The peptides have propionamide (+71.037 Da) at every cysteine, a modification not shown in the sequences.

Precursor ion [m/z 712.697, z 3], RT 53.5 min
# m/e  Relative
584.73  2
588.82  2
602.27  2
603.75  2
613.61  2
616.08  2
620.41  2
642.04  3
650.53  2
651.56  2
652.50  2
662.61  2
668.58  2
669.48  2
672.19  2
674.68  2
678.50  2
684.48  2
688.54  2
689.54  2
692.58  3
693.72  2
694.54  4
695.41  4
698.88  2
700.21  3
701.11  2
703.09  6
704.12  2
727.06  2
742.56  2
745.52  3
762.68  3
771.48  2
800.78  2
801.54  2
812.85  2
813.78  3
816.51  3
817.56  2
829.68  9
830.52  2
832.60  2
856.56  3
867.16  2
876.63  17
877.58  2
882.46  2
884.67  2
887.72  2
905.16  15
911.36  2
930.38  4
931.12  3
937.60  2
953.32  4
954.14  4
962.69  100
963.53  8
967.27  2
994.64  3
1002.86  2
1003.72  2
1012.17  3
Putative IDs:
* LVDGPMAM[Oxidation]VFVKDDPVATSK, probability 0.80
* LVDGPM[Oxidation]AMVFVKDDPVATSK, probability 0.20
Same sequence; the site is what is uncertain.
Observed mass: 2135.069 Da
Interpreted peaks (top candidate):
y18++	962.69
y16++	876.63
y17++	905.16
b9	930.38
y6	602.27

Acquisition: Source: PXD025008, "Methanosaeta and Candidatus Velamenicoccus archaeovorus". Sample conditions: run type: fraction series; organism: Methanosaeta and Candidatus Velamenicoccus archaeovorus (enrichment culture); material: cells; medium: methanogenic medium with limonene as carbon source; fraction: gel slice 10. The proteins had been digested by trypsin. Data were collected with CID fragmentation on LTQ Orbitrap Velos. The fragment scans are low resolution (about ±0.5 m/z).